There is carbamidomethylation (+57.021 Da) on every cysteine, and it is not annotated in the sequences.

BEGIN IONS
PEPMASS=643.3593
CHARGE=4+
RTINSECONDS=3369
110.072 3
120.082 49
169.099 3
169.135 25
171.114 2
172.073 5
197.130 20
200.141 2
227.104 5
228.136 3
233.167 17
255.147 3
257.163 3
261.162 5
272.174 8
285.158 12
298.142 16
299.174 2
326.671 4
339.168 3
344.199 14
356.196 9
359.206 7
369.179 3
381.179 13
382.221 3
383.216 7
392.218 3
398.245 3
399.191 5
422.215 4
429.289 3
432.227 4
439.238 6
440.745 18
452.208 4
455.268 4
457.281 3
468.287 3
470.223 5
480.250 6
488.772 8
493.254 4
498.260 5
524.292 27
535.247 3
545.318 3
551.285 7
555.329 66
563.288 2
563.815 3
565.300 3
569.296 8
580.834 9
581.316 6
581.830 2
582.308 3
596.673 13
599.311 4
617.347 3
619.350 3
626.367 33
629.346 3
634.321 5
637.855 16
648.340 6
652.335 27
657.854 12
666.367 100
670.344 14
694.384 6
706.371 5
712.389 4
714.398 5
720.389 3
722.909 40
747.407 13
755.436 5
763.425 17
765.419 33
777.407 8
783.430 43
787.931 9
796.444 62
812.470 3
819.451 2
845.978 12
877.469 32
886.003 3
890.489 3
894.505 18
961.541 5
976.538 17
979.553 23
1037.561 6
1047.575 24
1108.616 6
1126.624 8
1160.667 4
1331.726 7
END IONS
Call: APEATVTLPVFIGNIAVNHAPVSPR - 0.95
Mods: none | Chemical formula: C117H188N32O33 | Calculated mass: 2569.4017 Da | Share of listed intensity explained: 85% | Bonds covered: 21 of 24 | Source protein: Arrestin domain-containing protein 1 (ARRDC1, Q8N5I2) | Stretches of unproven order: A1-P2, P21-V22, P24-R25
Labelled peaks:
666.367 → y13²⁺
555.329 → y5
796.444 → y15²⁺
120.082 → imm F
783.430 → b8
722.909 → y14²⁺
765.419 → b8-H2O
626.367 → y6
877.469 → y8
524.292 → y10²⁺
652.335 → b7-H2O
169.135 → internal PV-CO
1047.575 → y10
979.553 → b10
197.130 → internal PV
894.505 → y17²⁺
233.167 → internal FI-CO
976.538 → y9
763.425 → y7
637.855 → y12²⁺
298.142 → b3
670.344 → b7
344.199 → internal PVF
596.673 → y17³⁺
845.978 → y16²⁺
285.158 → internal IGN
657.854 → y13-NH3²⁺
787.931 → y15-NH3²⁺
580.834 → y11²⁺
356.196 → internal GNIA
569.296 → b6
488.772 → y9²⁺
1126.624 → b11
272.174 → y2
551.285 → b6-H2O
359.206 → y3
1331.726 → y13
439.238 → y8²⁺
1108.616 → b11-H2O
261.162 → internal FI
172.073 → internal GN
961.541 → b10-H2O
714.398 → y14-NH3²⁺
498.260 → internal PEATV
227.104 → internal PE
755.436 → a8
470.223 → b5
399.191 → internal PEAT
422.215 → internal AVNH
1160.667 → y11
599.311 → internal PEATVT
432.227 → internal FIGN
382.221 → y7²⁺
629.346 → y12-NH3²⁺
110.072 → imm H
255.147 → y7³⁺
169.099 → b2
369.179 → b4
398.245 → internal IGNI
228.136 → internal NI
457.281 → internal LPVF
171.114 → internal IG
200.141 → internal NI-CO
299.174 → internal NIA

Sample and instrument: The sample was obtained from Homo sapiens. Proteins were subjected to digestion with trypsin. Spectra were acquired by HCD fragmentation.